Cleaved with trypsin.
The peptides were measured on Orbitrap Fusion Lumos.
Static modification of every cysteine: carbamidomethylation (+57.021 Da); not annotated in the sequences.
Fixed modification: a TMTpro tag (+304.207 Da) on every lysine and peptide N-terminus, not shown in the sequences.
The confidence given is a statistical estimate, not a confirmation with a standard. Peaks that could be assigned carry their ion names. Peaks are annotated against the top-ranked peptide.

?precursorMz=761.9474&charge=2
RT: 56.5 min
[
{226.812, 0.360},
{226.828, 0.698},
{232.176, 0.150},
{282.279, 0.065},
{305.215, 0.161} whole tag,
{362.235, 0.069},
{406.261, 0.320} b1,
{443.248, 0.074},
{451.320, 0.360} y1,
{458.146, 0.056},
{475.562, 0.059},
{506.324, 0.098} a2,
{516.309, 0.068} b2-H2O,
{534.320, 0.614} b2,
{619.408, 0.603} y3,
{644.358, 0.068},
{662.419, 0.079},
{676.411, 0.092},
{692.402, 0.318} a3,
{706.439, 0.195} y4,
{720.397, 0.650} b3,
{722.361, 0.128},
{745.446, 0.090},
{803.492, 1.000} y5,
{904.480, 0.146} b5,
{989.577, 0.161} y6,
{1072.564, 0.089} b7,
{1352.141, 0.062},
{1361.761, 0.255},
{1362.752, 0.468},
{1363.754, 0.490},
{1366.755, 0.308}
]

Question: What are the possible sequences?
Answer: TQWPSPAK
P(correct): 0.99
Alternatives: n/a

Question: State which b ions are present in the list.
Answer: b1, b2, b3, b5 and b7.

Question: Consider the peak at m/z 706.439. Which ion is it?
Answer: It is y4 at m/z 706.439: the last 4 residues (SPAK), charge 1+.